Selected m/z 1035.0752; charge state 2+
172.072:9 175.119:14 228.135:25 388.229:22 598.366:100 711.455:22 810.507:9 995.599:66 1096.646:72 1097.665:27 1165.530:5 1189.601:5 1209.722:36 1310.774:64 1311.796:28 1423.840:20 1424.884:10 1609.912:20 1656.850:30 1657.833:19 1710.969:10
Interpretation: GVAMTGELTLTGQVLPIGGVR [near certain, 99%]
Theoretical neutral mass: 2068.1351 Da
Precursor error: +0.4 ppm
Share of listed intensity explained: 74%
Cleavages seen: 11 of 20
Protein: Lon protease (lon-I, Q88MX5)
Fragment matches:
- y1, 175.12
- b3, 228.14
- y4, 388.23
- y6, 598.37
- y7, 711.46
- y10, 995.60
- y11, 1096.65
- y12, 1209.72
- y13, 1310.77
- y16, 1609.91
- y17, 1710.97

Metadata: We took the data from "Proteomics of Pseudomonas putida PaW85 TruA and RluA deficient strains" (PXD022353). Source organism: Pseudomonas putida KT2440. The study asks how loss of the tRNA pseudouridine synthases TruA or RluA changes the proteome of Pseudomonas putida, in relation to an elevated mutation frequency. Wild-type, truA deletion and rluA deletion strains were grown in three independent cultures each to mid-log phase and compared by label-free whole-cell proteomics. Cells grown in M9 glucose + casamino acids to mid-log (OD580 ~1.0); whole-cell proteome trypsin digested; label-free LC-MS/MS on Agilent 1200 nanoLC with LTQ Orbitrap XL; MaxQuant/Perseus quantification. The sample: strain: PaW85 (KT2440 isogenic); material: whole cells; genotype: rluA deletion; medium: M9 glucose + casamino acids; time: mid-log phase. Digestion: trypsin. The spectra were recorded on LTQ Orbitrap XL.